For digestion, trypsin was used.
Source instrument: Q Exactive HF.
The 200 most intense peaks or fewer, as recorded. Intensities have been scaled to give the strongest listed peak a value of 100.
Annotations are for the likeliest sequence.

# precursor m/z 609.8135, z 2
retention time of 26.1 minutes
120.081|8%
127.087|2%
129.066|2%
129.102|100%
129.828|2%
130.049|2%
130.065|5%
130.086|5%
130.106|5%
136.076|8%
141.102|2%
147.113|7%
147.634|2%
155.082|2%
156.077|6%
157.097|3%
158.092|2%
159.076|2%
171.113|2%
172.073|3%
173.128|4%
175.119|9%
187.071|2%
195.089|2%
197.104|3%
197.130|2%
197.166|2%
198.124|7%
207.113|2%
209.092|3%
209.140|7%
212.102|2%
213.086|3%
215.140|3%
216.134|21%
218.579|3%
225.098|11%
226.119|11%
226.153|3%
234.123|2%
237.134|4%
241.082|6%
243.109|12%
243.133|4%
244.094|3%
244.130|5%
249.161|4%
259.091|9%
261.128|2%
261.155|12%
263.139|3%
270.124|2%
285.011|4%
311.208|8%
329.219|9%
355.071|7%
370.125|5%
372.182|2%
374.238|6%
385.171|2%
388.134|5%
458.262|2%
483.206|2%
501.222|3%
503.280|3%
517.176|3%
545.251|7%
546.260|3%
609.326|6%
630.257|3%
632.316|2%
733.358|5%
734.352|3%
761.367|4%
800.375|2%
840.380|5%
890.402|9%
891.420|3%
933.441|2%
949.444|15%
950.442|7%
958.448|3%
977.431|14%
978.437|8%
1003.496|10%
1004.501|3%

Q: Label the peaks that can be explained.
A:
  147.113 y1
  261.155 y2
  374.238 y3
  503.280 y4
  632.316 y5
  761.367 y6
  890.402 y7
  1003.496 y8
  216.134 b2
  329.219 b3
  458.262 b4
  129.102 y1-H2O
  130.086 y1-NH3
  244.130 y2-NH3
  372.182 y6-H2O++
  198.124 b2-H2O
  311.208 b3-H2O
  370.125 EEE-H2O internal
  388.134 EEE internal
  501.222 IEEE internal
  517.176 EEEE internal
  1004.501 y8 M+1

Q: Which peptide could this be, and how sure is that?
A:
#1 SKIEEEELNK (secure, 99%)

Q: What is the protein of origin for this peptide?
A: Heat shock protein 90 (hsp90, P40292, Aspergillus fumigatus), residues 260 to 269 (other genes whose proteins hold it: 6).

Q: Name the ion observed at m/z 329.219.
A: The ion observed at m/z 329.219 is b3. It represents the first 3 residues (SKI), charge 1+.

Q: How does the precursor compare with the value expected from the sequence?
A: The theoretical m/z is 609.8142, which gives an error of -1.2 ppm.